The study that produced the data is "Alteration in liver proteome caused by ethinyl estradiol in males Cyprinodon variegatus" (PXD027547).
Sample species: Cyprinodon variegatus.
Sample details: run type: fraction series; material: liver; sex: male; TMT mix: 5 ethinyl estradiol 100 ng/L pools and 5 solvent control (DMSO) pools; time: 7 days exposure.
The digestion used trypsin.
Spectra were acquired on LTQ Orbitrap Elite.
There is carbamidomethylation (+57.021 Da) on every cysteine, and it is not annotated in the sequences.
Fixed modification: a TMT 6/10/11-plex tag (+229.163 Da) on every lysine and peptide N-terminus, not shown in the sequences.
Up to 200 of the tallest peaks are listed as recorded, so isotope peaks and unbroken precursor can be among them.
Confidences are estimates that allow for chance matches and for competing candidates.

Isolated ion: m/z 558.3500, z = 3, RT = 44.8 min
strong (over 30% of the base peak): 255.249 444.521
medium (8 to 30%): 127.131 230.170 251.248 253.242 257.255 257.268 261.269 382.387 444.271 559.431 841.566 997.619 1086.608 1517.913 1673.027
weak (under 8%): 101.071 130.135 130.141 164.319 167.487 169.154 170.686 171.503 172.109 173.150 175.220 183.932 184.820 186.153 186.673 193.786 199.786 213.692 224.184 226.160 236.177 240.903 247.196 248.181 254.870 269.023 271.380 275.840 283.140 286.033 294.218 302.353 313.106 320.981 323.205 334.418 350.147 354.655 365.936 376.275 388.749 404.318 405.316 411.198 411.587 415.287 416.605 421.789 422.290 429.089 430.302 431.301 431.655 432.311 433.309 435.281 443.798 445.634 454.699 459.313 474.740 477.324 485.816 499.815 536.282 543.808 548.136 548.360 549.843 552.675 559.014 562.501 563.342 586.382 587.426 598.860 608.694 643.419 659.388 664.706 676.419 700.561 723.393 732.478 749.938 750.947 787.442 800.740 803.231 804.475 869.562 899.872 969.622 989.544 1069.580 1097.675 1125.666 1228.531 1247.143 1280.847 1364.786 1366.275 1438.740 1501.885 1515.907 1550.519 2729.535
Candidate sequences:
#1 KPGQQQATK [confident]
Modified residues: only the fixed ones
Monoisotopic mass: 1672.0240 Da
Precursor mass error: +2.5 ppm
Matched intensity: 28%
Backbone bonds with an ion: 6 of 8
Labelled peaks:
m/z 101.071: imm(Q)
m/z 127.131: tag reporter
m/z 130.135: tag reporter
m/z 130.141: tag reporter
m/z 230.170: tag ion
m/z 294.218: b1 2+
m/z 376.275: y1
m/z 435.281: b4 2+
m/z 459.313: y2-H2O
m/z 477.324: y2
m/z 543.808: y8 2+
m/z 548.360: y3
m/z 552.675: p-NH3 3+
m/z 563.342: b6 2+
m/z 587.426: b1
m/z 598.860: b7 2+
m/z 659.388: y4-NH3
m/z 676.419: y4
m/z 804.475: y5
m/z 841.566: a4
m/z 869.562: b4
m/z 969.622: a5
m/z 997.619: b5
m/z 1069.580: y8-NH3
m/z 1086.608: y8
m/z 1097.675: a6
m/z 1125.666: b6
m/z 1673.027: p